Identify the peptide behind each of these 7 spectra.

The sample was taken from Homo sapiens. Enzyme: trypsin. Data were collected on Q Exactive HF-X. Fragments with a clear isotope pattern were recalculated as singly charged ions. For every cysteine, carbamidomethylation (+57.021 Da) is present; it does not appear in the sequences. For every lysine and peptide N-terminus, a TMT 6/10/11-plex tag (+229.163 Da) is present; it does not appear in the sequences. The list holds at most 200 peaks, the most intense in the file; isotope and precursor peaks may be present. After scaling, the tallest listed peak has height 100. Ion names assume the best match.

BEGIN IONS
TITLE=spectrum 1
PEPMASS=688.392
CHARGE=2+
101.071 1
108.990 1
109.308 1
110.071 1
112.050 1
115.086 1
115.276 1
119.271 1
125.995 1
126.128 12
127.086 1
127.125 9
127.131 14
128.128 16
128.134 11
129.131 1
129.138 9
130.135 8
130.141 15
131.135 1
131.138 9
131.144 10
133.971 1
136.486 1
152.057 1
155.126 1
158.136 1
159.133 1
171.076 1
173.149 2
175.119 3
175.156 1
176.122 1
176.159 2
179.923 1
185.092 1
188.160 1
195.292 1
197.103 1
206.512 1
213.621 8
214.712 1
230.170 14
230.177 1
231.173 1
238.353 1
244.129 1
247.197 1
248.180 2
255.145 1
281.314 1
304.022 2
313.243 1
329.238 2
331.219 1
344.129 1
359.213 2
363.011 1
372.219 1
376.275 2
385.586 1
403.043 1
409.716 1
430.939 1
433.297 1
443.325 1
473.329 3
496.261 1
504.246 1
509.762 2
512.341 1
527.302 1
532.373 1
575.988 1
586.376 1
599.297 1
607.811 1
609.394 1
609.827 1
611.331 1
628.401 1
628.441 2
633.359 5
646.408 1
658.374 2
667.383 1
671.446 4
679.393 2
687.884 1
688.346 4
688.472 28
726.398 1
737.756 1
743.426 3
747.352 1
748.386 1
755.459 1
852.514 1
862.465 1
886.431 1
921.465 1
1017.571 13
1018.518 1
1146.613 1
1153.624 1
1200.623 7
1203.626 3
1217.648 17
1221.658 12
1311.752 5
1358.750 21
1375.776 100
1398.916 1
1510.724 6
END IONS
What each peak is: reporter = 126.128 | reporter = 127.125 | reporter = 127.131 | reporter = 128.128 | reporter = 128.134 | reporter = 129.131 | reporter = 129.138 | reporter = 130.135 | reporter = 130.141 | reporter = 131.135 | reporter = 131.138 | reporter = 131.144 | whole tag = 230.170 | whole tag isotope = 231.173 | a1 = 331.219 | b1 = 359.213 | b4^2 = 372.219 | y1 = 376.275 | y2 = 473.329 | b3 = 628.401 | y3 = 633.359 | precursor-H2O^2 = 679.393 | b4-NH3 = 726.398 | b4 = 743.426 | y4 = 748.386 | b5-NH3 = 886.431 | y6 = 1017.571 | precursor = 1375.776
Putative peptide: EIRDCPK (0.90)
Elemental formula: C53[13C]8H104N14[15N]2O17S | Bonds covered: 5 of 6 | Precursor neutral mass: 1374.769 Da | Order not fixed by the main ion series: I2-R3

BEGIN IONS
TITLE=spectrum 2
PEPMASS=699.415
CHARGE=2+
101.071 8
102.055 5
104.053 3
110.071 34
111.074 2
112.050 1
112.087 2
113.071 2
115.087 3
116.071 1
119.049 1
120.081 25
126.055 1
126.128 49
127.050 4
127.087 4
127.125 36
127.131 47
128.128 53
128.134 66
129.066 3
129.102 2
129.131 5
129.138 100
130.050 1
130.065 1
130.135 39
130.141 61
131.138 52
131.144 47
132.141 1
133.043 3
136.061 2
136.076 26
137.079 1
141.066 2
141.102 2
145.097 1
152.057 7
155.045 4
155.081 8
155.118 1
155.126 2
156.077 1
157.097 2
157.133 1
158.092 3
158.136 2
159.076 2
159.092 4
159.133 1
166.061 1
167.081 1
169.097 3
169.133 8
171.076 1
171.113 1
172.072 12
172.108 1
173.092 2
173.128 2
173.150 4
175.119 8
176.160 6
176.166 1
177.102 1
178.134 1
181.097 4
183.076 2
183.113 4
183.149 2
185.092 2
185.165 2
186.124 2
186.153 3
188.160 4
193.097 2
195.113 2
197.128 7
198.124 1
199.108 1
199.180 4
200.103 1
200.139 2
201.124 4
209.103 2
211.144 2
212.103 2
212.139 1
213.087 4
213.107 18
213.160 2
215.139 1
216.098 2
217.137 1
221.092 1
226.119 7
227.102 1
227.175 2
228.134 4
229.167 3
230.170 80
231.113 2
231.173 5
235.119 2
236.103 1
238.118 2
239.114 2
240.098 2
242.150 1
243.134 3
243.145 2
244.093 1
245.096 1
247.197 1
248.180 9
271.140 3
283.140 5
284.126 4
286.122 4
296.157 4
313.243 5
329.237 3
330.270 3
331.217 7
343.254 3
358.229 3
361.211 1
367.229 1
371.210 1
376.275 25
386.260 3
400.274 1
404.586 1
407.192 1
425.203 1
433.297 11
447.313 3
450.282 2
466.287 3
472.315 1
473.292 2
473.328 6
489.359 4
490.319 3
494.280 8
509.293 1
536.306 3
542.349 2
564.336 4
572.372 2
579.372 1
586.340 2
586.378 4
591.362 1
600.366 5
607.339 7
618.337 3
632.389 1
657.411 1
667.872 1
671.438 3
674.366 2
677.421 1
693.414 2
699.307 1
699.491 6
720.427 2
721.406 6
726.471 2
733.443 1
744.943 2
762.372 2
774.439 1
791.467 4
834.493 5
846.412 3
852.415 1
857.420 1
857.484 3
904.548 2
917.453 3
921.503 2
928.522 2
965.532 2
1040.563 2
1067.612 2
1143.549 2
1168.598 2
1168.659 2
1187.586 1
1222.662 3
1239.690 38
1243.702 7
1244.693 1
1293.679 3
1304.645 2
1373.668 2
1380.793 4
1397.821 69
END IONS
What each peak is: immonium M = 104.053 | reporter = 126.128 | reporter = 127.125 | reporter = 127.131 | reporter = 128.128 | reporter = 128.134 | reporter = 129.131 | reporter = 129.138 | reporter = 130.135 | reporter = 130.141 | reporter = 131.138 | reporter = 131.144 | reporter isotope = 132.141 | immonium Y = 136.076 | immonium Y isotope = 137.079 | whole tag = 230.170 | whole tag isotope = 231.173 | b1 = 331.217 | y1 = 376.275 | y2 = 433.297 | a2 = 466.287 | b2 = 494.280 | y3 = 564.336 | a3 = 579.372 | y4 = 677.421 | a4 = 693.414 | b4 = 721.406 | y5-NH3 = 774.439 | y5 = 791.467 | b5 = 834.493 | y6 = 904.548 | b6 = 965.532 | y7 = 1067.612 | precursor = 1397.821
Putative peptide: TYLNLMGK (0.99)
Elemental formula: C58[13C]8H110N12[15N]2O16S | Bonds covered: 7 of 7 | Precursor neutral mass: 1396.815 Da | Order not fixed by the main ion series: none

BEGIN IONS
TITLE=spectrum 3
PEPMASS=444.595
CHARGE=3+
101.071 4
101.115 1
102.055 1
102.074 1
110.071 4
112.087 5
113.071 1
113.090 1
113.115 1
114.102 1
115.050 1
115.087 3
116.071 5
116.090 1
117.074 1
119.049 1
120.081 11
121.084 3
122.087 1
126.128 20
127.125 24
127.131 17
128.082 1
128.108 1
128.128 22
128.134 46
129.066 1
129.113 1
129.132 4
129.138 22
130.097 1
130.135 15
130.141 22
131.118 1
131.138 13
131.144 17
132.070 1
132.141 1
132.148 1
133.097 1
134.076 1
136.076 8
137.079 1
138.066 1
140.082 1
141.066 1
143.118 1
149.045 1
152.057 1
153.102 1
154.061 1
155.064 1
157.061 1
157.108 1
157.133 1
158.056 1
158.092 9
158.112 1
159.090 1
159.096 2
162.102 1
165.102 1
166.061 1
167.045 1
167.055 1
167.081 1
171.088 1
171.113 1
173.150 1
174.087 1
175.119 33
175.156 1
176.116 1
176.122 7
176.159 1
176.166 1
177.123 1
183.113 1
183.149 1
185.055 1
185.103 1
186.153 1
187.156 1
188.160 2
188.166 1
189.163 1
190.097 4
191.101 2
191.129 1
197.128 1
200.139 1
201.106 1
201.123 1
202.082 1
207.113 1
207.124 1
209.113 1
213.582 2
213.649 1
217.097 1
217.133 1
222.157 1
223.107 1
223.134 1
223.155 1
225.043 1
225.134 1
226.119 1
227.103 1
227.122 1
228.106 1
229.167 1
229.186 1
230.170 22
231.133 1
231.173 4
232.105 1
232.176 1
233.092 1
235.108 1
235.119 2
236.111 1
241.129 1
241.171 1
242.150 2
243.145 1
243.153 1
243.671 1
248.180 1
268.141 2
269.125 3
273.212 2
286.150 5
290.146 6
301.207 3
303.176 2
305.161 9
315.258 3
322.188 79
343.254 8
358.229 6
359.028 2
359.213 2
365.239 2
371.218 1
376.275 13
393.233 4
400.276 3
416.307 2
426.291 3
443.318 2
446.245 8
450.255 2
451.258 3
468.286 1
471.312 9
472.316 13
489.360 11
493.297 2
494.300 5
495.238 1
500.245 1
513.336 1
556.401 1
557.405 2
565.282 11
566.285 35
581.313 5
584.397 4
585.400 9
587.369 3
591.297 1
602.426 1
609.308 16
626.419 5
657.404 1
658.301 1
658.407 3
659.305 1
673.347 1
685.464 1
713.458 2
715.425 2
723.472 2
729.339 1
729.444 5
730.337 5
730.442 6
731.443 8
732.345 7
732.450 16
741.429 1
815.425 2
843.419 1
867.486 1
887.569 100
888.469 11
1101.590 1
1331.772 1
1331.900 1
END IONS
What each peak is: immonium E = 102.055 | immonium H = 110.071 | reporter = 126.128 | reporter = 127.125 | reporter = 127.131 | reporter = 128.128 | reporter = 128.134 | reporter = 129.132 | reporter = 129.138 | reporter = 130.135 | reporter = 130.141 | reporter = 131.138 | reporter = 131.144 | reporter isotope = 132.141 | reporter isotope = 132.148 | immonium Y = 136.076 | immonium Y isotope = 137.079 | whole tag = 230.170 | whole tag isotope = 231.173 | whole tag 2nd isotope = 232.176 | b1 = 359.213 | y1 = 376.275 | b2 = 446.245 | y2 = 489.360 | a3 = 581.313 | b3-H2O = 591.297 | b3 = 609.308 | y3 = 626.419 | y4 = 723.472 | a5 = 815.425 | b5 = 843.419 | precursor = 1331.772
Putative peptide: ESYPHIK (0.90)
Elemental formula: C56[13C]8H100N12[15N]2O16 | Bonds covered: 6 of 6 | Precursor neutral mass: 1330.763 Da | Order not fixed by the main ion series: none

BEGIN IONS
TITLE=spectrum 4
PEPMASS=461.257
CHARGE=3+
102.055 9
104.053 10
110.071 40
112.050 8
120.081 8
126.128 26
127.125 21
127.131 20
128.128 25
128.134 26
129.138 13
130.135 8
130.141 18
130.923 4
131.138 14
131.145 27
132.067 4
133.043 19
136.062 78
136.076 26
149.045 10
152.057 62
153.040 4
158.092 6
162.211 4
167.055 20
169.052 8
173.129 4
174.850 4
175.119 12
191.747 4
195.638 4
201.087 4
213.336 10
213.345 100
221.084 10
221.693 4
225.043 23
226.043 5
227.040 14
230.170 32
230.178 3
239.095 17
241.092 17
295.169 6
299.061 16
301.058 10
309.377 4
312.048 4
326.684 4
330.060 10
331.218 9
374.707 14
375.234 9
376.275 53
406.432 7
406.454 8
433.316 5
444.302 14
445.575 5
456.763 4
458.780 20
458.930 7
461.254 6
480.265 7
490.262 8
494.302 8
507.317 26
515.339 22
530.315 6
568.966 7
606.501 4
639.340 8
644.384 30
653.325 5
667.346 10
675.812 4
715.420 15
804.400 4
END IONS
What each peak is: immonium E = 102.055 | immonium M = 104.053 | reporter = 126.128 | reporter = 127.125 | reporter = 127.131 | reporter = 128.128 | reporter = 128.134 | reporter = 129.138 | reporter = 130.135 | reporter = 130.141 | reporter = 131.138 | reporter = 131.145 | immonium C(cam) = 133.043 | whole tag = 230.170 | b1 = 331.218 | y1 = 376.275 | b2 = 444.302 | y2 = 507.317 | b3 = 515.339 | b4 = 644.384 | y3 = 667.346 | b5 = 715.420
Putative peptide: TLAEACMK (0.99)
Elemental formula: C53[13C]8H106N12[15N]2O17S2 | Bonds covered: 7 of 7 | Precursor neutral mass: 1380.749 Da | Order not fixed by the main ion series: none

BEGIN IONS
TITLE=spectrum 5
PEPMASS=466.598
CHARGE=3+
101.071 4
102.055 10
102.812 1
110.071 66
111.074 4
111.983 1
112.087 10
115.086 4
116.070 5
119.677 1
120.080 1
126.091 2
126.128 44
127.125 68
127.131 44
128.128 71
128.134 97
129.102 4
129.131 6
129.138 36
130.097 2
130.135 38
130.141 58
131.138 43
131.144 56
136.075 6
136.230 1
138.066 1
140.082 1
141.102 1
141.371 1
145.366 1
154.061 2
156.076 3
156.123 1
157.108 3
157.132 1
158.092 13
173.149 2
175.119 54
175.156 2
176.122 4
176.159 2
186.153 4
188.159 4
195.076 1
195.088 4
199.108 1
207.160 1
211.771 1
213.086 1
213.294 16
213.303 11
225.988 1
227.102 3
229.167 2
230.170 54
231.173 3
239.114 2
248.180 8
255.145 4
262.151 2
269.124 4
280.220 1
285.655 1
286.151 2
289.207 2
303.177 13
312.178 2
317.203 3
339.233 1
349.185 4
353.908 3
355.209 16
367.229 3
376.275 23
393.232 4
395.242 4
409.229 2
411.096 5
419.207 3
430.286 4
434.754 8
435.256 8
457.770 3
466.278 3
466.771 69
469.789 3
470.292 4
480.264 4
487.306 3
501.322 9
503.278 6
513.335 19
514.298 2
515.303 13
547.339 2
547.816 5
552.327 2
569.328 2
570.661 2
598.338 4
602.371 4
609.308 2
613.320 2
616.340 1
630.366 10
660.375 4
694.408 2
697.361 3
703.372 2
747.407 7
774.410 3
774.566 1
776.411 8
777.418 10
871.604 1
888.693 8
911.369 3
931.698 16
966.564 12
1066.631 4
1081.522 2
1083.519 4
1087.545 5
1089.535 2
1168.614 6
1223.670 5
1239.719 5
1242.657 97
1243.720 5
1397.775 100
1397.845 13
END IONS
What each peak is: immonium Q = 101.071 | immonium E = 102.055 | immonium R-NH3 = 112.087 | reporter = 126.128 | reporter = 127.125 | reporter = 127.131 | reporter = 128.128 | reporter = 128.134 | reporter = 129.131 | reporter = 129.138 | reporter = 130.135 | reporter = 130.141 | reporter = 131.138 | reporter = 131.144 | immonium Y = 136.075 | y1-H2O = 157.108 | y1-NH3 = 158.092 | y1 = 175.119 | y1 isotope = 176.122 | whole tag = 230.170 | whole tag isotope = 231.173 | y2-H2O = 286.151 | b1 = 393.232 | y4^2 = 395.242 | b2 = 480.264 | y6^2 = 503.278 | b5^2 = 547.816 | b3 = 609.308 | b4 = 966.564 | b6 = 1223.670 | precursor = 1397.775
Putative peptide: YSEKQER (0.90)
Elemental formula: C55[13C]8H102N14[15N]2O19 | Bonds covered: 6 of 6 | Precursor neutral mass: 1396.772 Da | Order not fixed by the main ion series: none

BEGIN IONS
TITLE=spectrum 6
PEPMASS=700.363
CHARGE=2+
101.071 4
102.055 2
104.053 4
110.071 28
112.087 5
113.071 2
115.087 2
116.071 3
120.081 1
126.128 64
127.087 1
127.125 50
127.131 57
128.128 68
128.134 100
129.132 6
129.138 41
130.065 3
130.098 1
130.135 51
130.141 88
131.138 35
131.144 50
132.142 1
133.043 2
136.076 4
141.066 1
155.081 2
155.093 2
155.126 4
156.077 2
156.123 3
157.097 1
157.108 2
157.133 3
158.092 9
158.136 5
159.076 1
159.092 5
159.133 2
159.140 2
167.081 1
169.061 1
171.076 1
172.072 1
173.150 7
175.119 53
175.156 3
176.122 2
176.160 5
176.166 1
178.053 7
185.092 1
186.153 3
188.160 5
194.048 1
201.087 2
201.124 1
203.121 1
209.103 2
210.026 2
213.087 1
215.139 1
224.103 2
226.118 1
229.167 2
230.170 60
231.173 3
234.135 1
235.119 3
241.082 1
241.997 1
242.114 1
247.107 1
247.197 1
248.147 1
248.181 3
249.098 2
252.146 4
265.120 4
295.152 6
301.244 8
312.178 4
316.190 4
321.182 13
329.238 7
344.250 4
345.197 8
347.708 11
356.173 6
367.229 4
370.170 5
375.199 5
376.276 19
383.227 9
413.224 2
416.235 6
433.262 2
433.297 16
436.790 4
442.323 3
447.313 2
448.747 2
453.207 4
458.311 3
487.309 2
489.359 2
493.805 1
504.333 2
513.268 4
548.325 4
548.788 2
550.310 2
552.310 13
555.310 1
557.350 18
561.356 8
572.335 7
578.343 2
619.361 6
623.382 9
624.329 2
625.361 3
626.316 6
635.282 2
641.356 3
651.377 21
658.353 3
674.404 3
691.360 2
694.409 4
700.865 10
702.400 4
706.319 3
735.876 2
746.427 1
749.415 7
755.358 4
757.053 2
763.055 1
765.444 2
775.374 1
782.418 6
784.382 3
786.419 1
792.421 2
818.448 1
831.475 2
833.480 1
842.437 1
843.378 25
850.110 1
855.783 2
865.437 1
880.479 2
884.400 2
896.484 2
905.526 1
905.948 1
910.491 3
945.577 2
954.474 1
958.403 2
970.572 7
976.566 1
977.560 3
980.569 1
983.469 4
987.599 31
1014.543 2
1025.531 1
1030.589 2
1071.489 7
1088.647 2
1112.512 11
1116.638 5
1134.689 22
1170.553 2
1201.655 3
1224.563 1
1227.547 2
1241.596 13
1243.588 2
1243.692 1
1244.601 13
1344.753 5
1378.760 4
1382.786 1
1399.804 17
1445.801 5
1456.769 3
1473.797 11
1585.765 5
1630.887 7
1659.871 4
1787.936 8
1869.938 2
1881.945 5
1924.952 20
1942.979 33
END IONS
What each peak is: immonium E = 102.055 | immonium M = 104.053 | immonium H = 110.071 | immonium R-NH3 = 112.087 | reporter = 126.128 | reporter = 127.125 | reporter = 127.131 | reporter = 128.128 | reporter = 128.134 | reporter = 129.132 | reporter = 129.138 | reporter = 130.135 | reporter = 130.141 | reporter = 131.138 | reporter = 131.144 | reporter isotope = 132.142 | y1-H2O = 157.108 | y1-NH3 = 158.092 | y1 = 175.119 | y1 isotope = 176.122 | whole tag = 230.170 | whole tag isotope = 231.173 | a1 = 301.244 | b1 = 329.238 | y3 = 375.199 | b5^2 = 383.227 | b2 = 442.323 | b6^2 = 448.747 | b7^2 = 513.268 | b8^2 = 548.788 | b3 = 557.350 | y5 = 635.282 | precursor-H2O^2 = 691.360 | b4 = 694.409 | y6 = 706.319 | b5 = 765.444 | y7 = 843.378 | b6 = 896.484 | y8 = 958.403 | b7 = 1025.531 | y9 = 1071.489
Putative peptide: VLDHAMEAER (0.99)
Elemental formula: C56[13C]4H99N16[15N]O19S | Bonds covered: 9 of 9 | Precursor neutral mass: 1398.711 Da | Order not fixed by the main ion series: none

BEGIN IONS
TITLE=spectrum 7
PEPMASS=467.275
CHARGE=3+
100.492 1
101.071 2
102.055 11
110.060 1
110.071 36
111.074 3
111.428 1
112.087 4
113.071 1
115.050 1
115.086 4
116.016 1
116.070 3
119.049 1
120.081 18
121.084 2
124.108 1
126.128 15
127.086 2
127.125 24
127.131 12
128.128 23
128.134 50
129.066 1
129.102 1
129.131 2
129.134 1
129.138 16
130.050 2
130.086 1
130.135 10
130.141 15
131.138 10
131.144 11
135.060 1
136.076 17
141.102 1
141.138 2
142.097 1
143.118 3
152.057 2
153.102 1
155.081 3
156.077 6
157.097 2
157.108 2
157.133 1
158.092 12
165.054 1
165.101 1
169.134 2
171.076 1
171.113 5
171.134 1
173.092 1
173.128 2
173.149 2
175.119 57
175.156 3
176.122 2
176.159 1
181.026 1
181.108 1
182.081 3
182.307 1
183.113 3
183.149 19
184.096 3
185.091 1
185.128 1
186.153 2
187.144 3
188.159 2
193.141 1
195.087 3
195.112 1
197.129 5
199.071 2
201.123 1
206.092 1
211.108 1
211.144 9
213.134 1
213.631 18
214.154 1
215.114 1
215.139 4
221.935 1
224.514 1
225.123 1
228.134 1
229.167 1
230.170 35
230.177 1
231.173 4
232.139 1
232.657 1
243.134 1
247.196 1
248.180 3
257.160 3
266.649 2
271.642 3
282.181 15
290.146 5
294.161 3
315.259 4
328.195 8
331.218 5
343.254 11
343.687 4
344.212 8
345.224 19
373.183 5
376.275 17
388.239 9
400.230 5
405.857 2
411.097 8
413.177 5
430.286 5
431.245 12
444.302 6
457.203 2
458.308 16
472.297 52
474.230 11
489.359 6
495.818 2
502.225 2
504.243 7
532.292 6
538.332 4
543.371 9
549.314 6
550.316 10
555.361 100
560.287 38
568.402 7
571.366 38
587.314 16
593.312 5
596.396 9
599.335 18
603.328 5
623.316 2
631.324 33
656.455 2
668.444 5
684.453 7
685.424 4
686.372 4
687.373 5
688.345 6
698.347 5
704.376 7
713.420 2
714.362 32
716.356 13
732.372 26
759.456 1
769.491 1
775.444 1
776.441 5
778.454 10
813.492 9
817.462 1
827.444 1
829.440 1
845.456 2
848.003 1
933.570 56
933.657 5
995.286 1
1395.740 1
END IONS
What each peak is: immonium E = 102.055 | immonium R-NH3 = 112.087 | reporter = 126.128 | reporter = 127.125 | reporter = 127.131 | reporter = 128.128 | reporter = 128.134 | reporter = 129.131 | reporter = 129.134 | reporter = 129.138 | reporter = 130.135 | reporter = 130.141 | reporter = 131.138 | reporter = 131.144 | y1-H2O = 157.108 | y1-NH3 = 158.092 | y1 = 175.119 | y1 isotope = 176.122 | whole tag = 230.170 | whole tag isotope = 231.173 | y2-NH3 = 257.160 | internal PIA = 282.181 | y3-NH3 = 328.195 | b1 = 344.212 | y3 = 345.224 | b2 = 431.245 | y4 = 458.308 | a3 = 532.292 | y5-NH3 = 538.332 | y5 = 555.361 | b3 = 560.287 | a4 = 603.328 | b4 = 631.324 | y6 = 668.444 | a5 = 704.376 | b5-H2O = 714.362 | b5 = 732.372 | y7 = 769.491 | a6 = 817.462 | b6-H2O = 827.444 | b6 = 845.456
Putative peptide: NSEATLPIAVR (0.99)
Elemental formula: C58[13C]4H107N16[15N]O19 | Bonds covered: 9 of 10 | Precursor neutral mass: 1398.803 Da | Order not fixed by the main ion series: A9-V10